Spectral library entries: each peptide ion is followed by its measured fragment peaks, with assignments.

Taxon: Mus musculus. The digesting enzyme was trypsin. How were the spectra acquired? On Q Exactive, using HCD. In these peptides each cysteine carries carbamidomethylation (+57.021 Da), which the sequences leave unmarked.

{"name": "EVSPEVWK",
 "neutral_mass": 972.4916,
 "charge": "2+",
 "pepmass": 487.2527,
 "mz_array": [69.071, 70.066, 72.081, 74.061, 84.045, 84.081, 86.097, 87.044, 87.056, 88.040, 96.971, 101.071, 102.055, 110.071, 113.071, 120.080, 129.065, 129.102, 130.065, 130.086, 133.060, 133.085, 136.075, 147.112, 152.070, 156.101, 157.096, 159.091, 159.112, 175.119, 183.112, 185.092, 185.164, 187.107, 197.128, 199.106, 200.138, 201.123, 204.133, 211.106, 213.159, 215.139, 226.118, 227.102, 228.134, 229.117, 240.133, 243.133, 244.092, 298.138, 314.133, 316.163, 326.169, 329.680, 333.190, 373.199, 413.201, 432.257, 531.284, 561.301, 618.328, 658.354, 731.397, 745.385],
 "intensity_array": [58, 635, 575, 140, 285, 383, 999, 50, 45, 52, 70, 87, 182, 209, 37, 238, 73, 402, 53, 152, 69, 56, 196, 228, 47, 49, 104, 93, 43, 116, 402, 80, 72, 46, 56, 63, 50, 478, 50, 116, 42, 116, 39, 192, 45, 51, 42, 87, 72, 66, 122, 47, 126, 321, 272, 38, 39, 93, 41, 82, 46, 155, 73, 134],
 "assignment": ["", "imm. P", "imm. V", "", "imm. E-H2O", "imm. K-NH3", "", "", "", "", "", "", "a1", "", "", "", "", "y1-H2O", "", "y1-NH3", "", "", "", "y1", "", "", "", "imm. W", "", "", "", "", "", "", "", "", "", "a2", "", "b2-H2O", "", "", "", "", "", "b2", "", "", "", "b3-H2O", "int SPE", "y2-NH3", "int PEV", "y5 2+", "y2", "y6 2+", "b4", "y3", "", "y4", "", "y5", "", "y6"]}
Match confidence: 99%

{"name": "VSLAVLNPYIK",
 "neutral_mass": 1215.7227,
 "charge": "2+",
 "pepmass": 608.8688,
 "mz_array": [86.097, 87.045, 89.060, 96.967, 110.071, 111.812, 120.081, 124.999, 125.034, 129.043, 129.102, 130.086, 133.086, 136.076, 141.102, 143.118, 147.112, 157.134, 159.112, 160.955, 169.098, 171.112, 173.128, 175.119, 185.128, 187.107, 199.106, 201.123, 216.113, 228.133, 233.128, 260.195, 261.123, 272.161, 282.181, 300.191, 371.227, 374.208, 375.166, 488.252, 515.330, 520.312, 592.932, 634.348, 747.446, 748.438, 846.504, 917.538, 1030.618, 1117.663, 1238.749],
 "intensity_array": [999, 102, 365, 256, 71, 37, 186, 56, 40, 42, 72, 50, 273, 183, 42, 56, 92, 65, 96, 36, 60, 78, 175, 41, 104, 164, 51, 86, 51, 55, 73, 57, 153, 139, 230, 48, 111, 85, 54, 56, 39, 340, 47, 121, 177, 68, 91, 134, 45, 50, 42],
 "assignment": ["imm. L/I", "", "", "", "", "", "", "", "", "", "y1-H2O", "y1-NH3", "", "imm. Y", "", "int AV-CO", "y1", "int LA-CO", "a2", "", "b2-H2O", "int AV", "int SL-CO", "", "int LA", "b2", "", "int SL", "", "int LN", "int PY-CO", "y2", "int PY", "int SLA", "b3-H2O", "b3", "b4", "int PYI", "int NPY", "int LNPY", "", "y4", "", "y5", "y6", "", "y7", "y8", "y9", "y10", ""]}
Match confidence: 99%

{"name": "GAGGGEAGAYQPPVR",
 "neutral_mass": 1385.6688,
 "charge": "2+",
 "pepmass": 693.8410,
 "mz_array": [96.968, 101.071, 106.501, 110.071, 115.050, 129.066, 129.102, 136.075, 147.112, 172.070, 175.118, 186.087, 187.071, 199.190, 201.085, 212.102, 215.114, 231.767, 236.654, 238.118, 244.091, 246.155, 292.129, 300.131, 301.110, 326.149, 343.082, 354.139, 357.179, 451.265, 468.292, 583.309, 596.349, 598.612, 641.330, 759.408, 830.455, 848.085, 887.469, 958.512, 959.503, 1176.185, 1276.076, 1379.717],
 "intensity_array": [385, 239, 99, 106, 79, 151, 284, 155, 106, 129, 197, 174, 145, 89, 114, 136, 102, 82, 94, 91, 133, 290, 109, 111, 95, 146, 90, 95, 82, 277, 843, 100, 179, 111, 110, 387, 210, 96, 999, 597, 141, 102, 111, 102],
 "assignment": ["", "a2", "", "", "int GG", "b2", "", "imm. Y", "", "int GGG", "y1", "b3", "int GE", "", "int EA", "", "", "", "", "", "int GGE", "", "int YQ", "b5", "", "", "", "", "", "y4-NH3", "y4", "", "y5", "", "", "y6", "y7", "", "y8", "y9", "", "", "", ""]}
Match confidence: 99%

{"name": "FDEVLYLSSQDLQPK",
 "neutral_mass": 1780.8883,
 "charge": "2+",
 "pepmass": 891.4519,
 "mz_array": [126.739, 129.102, 130.086, 136.075, 147.112, 171.112, 181.637, 183.113, 189.125, 199.180, 201.122, 208.109, 213.157, 217.097, 226.154, 229.118, 235.107, 244.094, 244.166, 245.075, 249.158, 263.102, 277.154, 331.125, 344.145, 354.210, 355.196, 364.148, 372.222, 392.144, 418.155, 445.207, 457.227, 463.219, 485.236, 485.308, 491.212, 505.223, 513.234, 519.959, 531.246, 548.275, 600.335, 604.295, 694.305, 815.423, 859.933, 902.456, 956.203, 1015.535, 1178.589],
 "intensity_array": [90, 295, 76, 348, 204, 90, 83, 221, 79, 88, 102, 114, 119, 89, 97, 251, 462, 116, 706, 410, 168, 999, 142, 202, 352, 163, 282, 85, 165, 782, 203, 104, 88, 122, 88, 142, 220, 130, 98, 94, 119, 81, 142, 140, 120, 94, 118, 225, 87, 291, 206],
 "assignment": ["", "y1-H2O", "y1-NH3", "imm. Y", "y1", "", "", "int LS-H2O", "", "", "int LS", "", "int VL", "", "y2-H2O", "int EV", "a2", "int QD", "y2", "int DE", "int LY-CO", "b2", "int LY", "int SQD", "int DEV", "y3-H2O", "y3-NH3", "a3", "y3", "b3", "int SSQD", "", "int DEVL", "a4", "int QDLQ", "y4", "b4", "", "", "", "", "", "y5", "b5", "", "y7", "", "y8", "", "y9", ""]}
Match confidence: 99%

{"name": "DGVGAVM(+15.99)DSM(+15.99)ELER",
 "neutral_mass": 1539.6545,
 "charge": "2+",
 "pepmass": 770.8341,
 "mz_array": [110.071, 124.039, 129.066, 129.102, 130.086, 136.075, 141.066, 147.112, 157.097, 166.085, 173.055, 173.127, 175.119, 183.112, 188.037, 199.070, 201.122, 205.064, 228.134, 244.128, 263.068, 265.117, 270.143, 272.124, 283.139, 291.166, 293.113, 298.140, 301.111, 304.161, 313.151, 313.186, 329.146, 329.182, 354.176, 360.198, 362.133, 372.186, 382.169, 400.179, 417.245, 489.713, 546.286, 555.247, 693.317, 716.350, 729.826, 752.366, 780.351, 831.377, 832.395, 895.390, 914.419, 978.416, 980.435, 982.093, 1013.477, 1042.408, 1077.479, 1084.512, 1141.515, 1142.504, 1205.529, 1380.302],
 "intensity_array": [190, 501, 174, 585, 132, 595, 132, 272, 132, 186, 163, 137, 780, 279, 180, 170, 227, 143, 404, 269, 162, 294, 245, 227, 142, 158, 279, 188, 155, 311, 145, 152, 271, 139, 175, 329, 304, 230, 142, 352, 225, 202, 175, 172, 139, 423, 139, 162, 393, 376, 139, 567, 549, 999, 188, 134, 489, 502, 406, 167, 478, 134, 437, 145],
 "assignment": ["", "", "", "", "", "", "", "", "", "", "b2", "", "y1", "", "", "", "", "", "int VGA", "a3", "", "", "", "b3", "", "", "", "", "", "y2", "", "", "b4", "", "", "", "", "a5", "b5-H2O", "b5", "y3", "", "y4", "", "y5", "", "", "", "y6", "y7-CH4SO", "", "y7", "", "y8-CH4SO", "", "", "", "y8", "y9-CH4SO", "", "", "", "", ""]}
Match confidence: 99%